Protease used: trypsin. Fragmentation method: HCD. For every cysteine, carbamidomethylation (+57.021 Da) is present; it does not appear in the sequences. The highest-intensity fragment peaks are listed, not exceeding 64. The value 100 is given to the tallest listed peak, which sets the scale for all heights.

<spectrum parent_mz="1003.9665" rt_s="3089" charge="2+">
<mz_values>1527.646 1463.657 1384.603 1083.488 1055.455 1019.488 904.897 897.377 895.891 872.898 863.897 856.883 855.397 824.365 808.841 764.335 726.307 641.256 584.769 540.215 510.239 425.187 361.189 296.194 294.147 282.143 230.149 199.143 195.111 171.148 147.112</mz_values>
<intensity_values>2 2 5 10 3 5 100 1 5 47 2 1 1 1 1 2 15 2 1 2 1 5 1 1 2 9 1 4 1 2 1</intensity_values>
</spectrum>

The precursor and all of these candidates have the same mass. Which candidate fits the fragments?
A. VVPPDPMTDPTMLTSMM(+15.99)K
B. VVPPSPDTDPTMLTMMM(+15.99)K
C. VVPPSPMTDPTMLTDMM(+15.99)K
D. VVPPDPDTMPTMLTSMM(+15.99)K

It's C: VVPPSPMTDPTMLTDMM(+15.99)K.

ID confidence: probable
Could also be: VVPPSPMTDPTMLTDM(+15.99)MK [unlikely]
Annotated peaks (best match):
147.112  y1+
294.147  y2+
425.187  y3+
540.215  y4+
641.256  y5+
1083.488  y9+
1527.646  y13+
764.335  y13++
904.897  y16++
199.143  b2+
296.194  b3+
230.149  y2-CH4SO+
361.189  y3-CH4SO+
1019.488  y9-CH4SO+
1463.657  y13-CH4SO+
872.898  y16-CH4SO++
895.891  y16-H2O++
171.148  a2+
195.111  PP internal
282.143  PPS internal
510.239  PPSPM internal